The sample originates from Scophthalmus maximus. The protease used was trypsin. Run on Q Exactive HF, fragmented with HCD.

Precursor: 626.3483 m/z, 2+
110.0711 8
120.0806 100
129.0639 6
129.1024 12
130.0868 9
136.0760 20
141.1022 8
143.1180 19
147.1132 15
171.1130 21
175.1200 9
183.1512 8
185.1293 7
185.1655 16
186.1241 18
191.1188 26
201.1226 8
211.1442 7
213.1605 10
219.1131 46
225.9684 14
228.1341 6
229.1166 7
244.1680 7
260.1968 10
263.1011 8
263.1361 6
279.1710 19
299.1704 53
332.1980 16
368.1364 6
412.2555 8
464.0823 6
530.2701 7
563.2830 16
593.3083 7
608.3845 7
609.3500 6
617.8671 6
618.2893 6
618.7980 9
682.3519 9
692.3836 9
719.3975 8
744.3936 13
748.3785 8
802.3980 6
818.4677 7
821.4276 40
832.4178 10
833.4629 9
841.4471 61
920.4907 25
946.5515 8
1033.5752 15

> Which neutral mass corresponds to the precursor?
That works out to 1250.682 Da: (m/z − 1.00728) × 2.

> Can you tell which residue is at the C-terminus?
K, that is, lysine.

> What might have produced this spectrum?
FALVEVMAMIK, near certain

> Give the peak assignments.
120.0806: imm. F
129.1024: y1-H2O
130.0868: y1-NH3
147.1132: y1
191.1188: a2
219.1131: b2
260.1968: y2
332.1980: b3
593.3083: y5
692.3836: y6
821.4276: y7
920.4907: y8
1033.5752: y9